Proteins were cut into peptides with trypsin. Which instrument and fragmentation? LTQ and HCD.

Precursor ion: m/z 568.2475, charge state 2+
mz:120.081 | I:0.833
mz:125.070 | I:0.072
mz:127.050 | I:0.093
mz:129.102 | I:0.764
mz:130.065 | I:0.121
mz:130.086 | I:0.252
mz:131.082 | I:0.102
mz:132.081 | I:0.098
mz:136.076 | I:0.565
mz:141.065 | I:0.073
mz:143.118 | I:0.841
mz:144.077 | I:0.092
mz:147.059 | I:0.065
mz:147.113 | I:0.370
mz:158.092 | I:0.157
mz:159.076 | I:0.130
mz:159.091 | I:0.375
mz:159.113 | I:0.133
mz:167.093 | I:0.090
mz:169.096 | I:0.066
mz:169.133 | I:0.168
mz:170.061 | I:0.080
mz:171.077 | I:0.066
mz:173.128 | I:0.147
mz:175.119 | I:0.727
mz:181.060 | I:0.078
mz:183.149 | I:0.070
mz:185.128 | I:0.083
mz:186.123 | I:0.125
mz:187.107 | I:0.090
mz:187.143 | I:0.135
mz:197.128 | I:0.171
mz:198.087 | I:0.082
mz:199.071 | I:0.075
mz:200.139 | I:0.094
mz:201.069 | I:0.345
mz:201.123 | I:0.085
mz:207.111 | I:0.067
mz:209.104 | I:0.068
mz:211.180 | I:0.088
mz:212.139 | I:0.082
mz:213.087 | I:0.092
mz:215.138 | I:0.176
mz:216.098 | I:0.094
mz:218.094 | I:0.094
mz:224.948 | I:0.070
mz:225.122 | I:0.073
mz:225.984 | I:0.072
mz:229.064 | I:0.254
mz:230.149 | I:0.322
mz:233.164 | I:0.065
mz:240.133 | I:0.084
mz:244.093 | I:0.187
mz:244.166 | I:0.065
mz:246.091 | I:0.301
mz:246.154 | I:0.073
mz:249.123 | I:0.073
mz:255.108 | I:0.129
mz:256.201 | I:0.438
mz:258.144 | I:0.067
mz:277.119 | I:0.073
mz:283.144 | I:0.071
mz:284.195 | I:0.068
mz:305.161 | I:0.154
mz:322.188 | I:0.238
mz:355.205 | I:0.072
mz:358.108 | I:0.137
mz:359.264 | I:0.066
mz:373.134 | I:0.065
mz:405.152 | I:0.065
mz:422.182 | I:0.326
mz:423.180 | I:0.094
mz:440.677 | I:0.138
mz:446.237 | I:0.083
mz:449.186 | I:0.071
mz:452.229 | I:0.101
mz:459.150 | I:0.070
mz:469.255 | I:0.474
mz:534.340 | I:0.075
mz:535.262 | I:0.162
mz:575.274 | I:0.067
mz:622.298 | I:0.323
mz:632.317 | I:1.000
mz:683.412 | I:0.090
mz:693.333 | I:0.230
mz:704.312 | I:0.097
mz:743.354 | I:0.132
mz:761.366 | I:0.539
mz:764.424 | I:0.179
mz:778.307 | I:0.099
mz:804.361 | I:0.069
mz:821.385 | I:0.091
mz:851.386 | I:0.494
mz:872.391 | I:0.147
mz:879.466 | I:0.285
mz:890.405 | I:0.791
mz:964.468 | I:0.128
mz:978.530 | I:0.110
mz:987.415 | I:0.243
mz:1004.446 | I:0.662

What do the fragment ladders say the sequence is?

Precursor neutral mass is 1134.480 Da (m/z 568.2475, charge state 2+).

Reading the y ions from the C-terminus, with water plus a proton (19.018) as the start:
y1 175.119: +156.101 = R
y2 322.188: +147.069 = F
y3 469.255: +147.067 = F
y4 632.317: +163.062 = Y
y5 761.366: +129.049 = E
y6 890.405: +129.039 = E
y7 1004.446: +114.041 = N
Going from the last y ion to the whole peptide (MH+): 131.04 = M

The peptide comes out as MNEEYFFR, calculated mass 1134.480 Da.

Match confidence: firm, 99%
Identified fragments: [(120.08, "immonium F"), (136.08, "immonium Y"), (158.09, "y1-NH3"), (175.12, "y1"), (218.09, "a2"), (229.06, "b2-NH3"), (246.09, "b2"), (305.16, "y2-NH3"), (322.19, "y2"), (358.11, "b3-NH3"), (373.13, "NEE internal"), (452.23, "y3-NH3"), (469.26, "y3"), (632.32, "y4"), (743.35, "y5-H2O"), (761.37, "y5"), (872.39, "y6-H2O"), (890.41, "y6"), (987.42, "y7-NH3"), (1004.45, "y7")]